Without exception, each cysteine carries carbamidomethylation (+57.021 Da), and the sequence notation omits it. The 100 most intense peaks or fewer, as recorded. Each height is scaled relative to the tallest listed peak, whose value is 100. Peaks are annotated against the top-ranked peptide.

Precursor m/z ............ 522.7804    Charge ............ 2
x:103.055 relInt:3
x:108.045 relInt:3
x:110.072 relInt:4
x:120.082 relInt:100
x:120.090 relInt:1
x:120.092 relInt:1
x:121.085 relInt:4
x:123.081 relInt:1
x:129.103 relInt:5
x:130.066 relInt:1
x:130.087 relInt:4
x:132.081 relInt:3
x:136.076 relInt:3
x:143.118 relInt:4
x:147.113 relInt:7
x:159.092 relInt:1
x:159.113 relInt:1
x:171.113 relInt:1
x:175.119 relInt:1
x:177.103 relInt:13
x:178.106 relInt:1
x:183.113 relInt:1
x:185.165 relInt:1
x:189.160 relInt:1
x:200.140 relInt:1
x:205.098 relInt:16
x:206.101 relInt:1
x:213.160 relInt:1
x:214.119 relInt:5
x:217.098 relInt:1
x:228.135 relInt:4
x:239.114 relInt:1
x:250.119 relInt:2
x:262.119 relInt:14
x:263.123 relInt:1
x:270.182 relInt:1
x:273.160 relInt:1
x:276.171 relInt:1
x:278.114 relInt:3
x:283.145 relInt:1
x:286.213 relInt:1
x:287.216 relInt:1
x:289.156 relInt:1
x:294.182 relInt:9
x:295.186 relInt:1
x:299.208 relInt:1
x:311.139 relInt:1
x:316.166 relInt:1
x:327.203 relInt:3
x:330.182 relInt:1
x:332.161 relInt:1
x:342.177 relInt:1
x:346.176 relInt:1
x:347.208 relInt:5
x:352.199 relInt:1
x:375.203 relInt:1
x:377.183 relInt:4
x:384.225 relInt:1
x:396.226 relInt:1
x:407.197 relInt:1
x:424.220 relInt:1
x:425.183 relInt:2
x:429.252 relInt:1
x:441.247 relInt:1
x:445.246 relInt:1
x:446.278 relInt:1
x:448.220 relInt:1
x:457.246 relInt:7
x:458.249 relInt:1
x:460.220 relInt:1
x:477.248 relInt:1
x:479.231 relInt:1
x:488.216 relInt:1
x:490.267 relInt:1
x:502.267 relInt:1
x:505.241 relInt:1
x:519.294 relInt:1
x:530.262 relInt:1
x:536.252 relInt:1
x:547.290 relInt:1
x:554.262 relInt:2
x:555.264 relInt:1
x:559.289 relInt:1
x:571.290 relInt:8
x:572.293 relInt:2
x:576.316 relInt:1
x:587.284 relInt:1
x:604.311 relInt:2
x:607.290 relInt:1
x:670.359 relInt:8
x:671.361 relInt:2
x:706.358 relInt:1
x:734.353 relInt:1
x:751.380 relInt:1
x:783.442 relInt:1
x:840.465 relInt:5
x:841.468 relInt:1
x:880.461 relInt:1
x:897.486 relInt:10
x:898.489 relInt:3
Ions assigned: 147.113 = y1 +K | 294.182 = y2 +F | 457.246 = y3 +Y | 571.290 = y4 +N | 670.359 = y5 +V | 783.442 = y6 +L | 840.465 = y7 +G | 897.486 = y8 +G | 205.098 = b2 +FG | 262.119 = b3 +G | 375.203 = b4 +L | 751.380 = b7 +VNY | 129.103 = y1-H2O | 130.087 = y1-NH3 | 276.171 = y2-H2O | 554.262 = y4-NH3 | 880.461 = y8-NH3 | 734.353 = b7-NH3 | 177.103 = a2 | 347.208 = a4 | 143.118 = internal GL-CO | 171.113 = internal GL | 185.165 = internal LV-CO | 213.160 = internal LV | 214.119 = internal VN | 228.135 = internal GGL | 250.119 = internal NY-CO | 270.182 = internal GLV | 278.114 = internal NY | 283.145 = internal YF-CO | 311.139 = internal YF | 327.203 = internal LVN | 377.183 = internal VNY | 384.225 = internal GLVN | 425.183 = internal NYF | 490.267 = internal LVNY | 120.082 = immonium F | 136.076 = immonium Y | 121.085 = immonium F iso1 | 178.106 = a2 iso1 | 206.101 = b2 iso1 | 263.123 = b3 iso1 | 295.186 = y2 iso1 | 458.249 = y3 iso1 | 555.264 = y4-NH3 iso1 | 572.293 = y4 iso1 | 671.361 = y5 iso1 | 841.468 = y7 iso1 | 898.489 = y8 iso1
First choice: FGGLVNYFK (99%)
Monoisotopic mass: 1043.5440 Da
Mass error: +2.1 ppm
Intensity explained: 85%
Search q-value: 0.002
Species: Homo sapiens
Precursor neutral mass: 1043.546 Da
Cleavage: one end was not made by the enzyme
Residues the ladder does not order: none

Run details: Organism of origin: Homo sapiens. Recorded for this sample: strain: U2OS; material: cells; treatment: MG132 (proteasome inhibitor); dose: 10 µM; time: 4 h; medium: DMEM with 10% fetal bovine serum; extract: diGly (K-ε-GG) antibody enrichment; fraction: pool P2. Digestion protease: trypsin. Data were collected with HCD fragmentation on Q Exactive.